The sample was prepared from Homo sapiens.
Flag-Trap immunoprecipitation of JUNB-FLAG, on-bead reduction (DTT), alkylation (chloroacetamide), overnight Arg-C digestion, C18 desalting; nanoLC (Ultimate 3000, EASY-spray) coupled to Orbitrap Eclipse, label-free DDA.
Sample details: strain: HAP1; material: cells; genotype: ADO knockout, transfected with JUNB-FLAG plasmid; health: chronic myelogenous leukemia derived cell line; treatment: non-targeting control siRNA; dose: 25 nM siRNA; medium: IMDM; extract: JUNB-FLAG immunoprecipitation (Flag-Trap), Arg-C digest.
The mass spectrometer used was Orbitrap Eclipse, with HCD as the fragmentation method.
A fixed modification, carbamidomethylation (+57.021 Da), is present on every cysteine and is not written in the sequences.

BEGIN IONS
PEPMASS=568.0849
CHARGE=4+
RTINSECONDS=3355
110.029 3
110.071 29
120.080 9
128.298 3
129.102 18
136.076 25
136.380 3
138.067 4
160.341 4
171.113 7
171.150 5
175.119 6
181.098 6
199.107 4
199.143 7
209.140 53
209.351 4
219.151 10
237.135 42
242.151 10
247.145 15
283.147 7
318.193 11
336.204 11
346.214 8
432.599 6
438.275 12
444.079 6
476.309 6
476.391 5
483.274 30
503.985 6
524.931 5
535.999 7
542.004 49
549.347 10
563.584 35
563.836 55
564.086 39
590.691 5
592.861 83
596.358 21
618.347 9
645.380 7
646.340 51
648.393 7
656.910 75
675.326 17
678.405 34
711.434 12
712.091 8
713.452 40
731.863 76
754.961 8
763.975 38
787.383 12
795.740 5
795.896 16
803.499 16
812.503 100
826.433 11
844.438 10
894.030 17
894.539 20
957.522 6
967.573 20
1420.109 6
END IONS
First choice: HVVFYPTLKSLQVRLELAR (0.99)
Modified residues: none
Molecular formula: C106H173N29O26
Calculated monoisotopic mass: 2268.3107 Da
Precursor error: -0.1 ppm
Bonds covered: 11 of 18
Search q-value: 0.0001
From protein: Chitinase domain-containing protein 1 (CHID1, Q9BWS9)
Order not fixed by the main ion series: L11-A18
Ions assigned: imm(H) at 110.071, imm(F) at 120.080, imm(Y) at 136.076, int(PT-CO) at 171.113, int(VV-CO) at 171.150, y_1 at 175.119, int(PT-H2O) at 181.098, int(PT) at 199.107, int(VV) at 199.143, a_2 at 209.140, int(VF-CO) at 219.151, b_2 at 237.135, int(LQ) at 242.151, int(VF) at 247.145, b_3-H2O at 318.193, b_3 at 336.204, int(VVF) at 346.214, y_11³⁺ at 438.275, b_4 at 483.274, y_14³⁺ at 542.004, y_9²⁺ at 549.347, prec-H2O⁴⁺ at 563.584, prec-NH3⁴⁺ at 563.836, prec-NH3⁴⁺+i at 564.086, y_10²⁺ at 592.861, y_15³⁺ at 596.358, a_5 at 618.347, y_16³⁺ at 645.380, b_5 at 646.340, y_11-NH3²⁺ at 648.393, y_11²⁺ at 656.910, y_17³⁺ at 678.405, y_18³⁺ at 711.434, y_12²⁺ at 713.452, y_13²⁺ at 763.975, y_14-H2O²⁺ at 803.499, y_14²⁺ at 812.503, b_7-H2O at 826.433, b_7 at 844.438, y_15²⁺ at 894.030, y_15²⁺+i at 894.539, b_8 at 957.522, y_16²⁺ at 967.573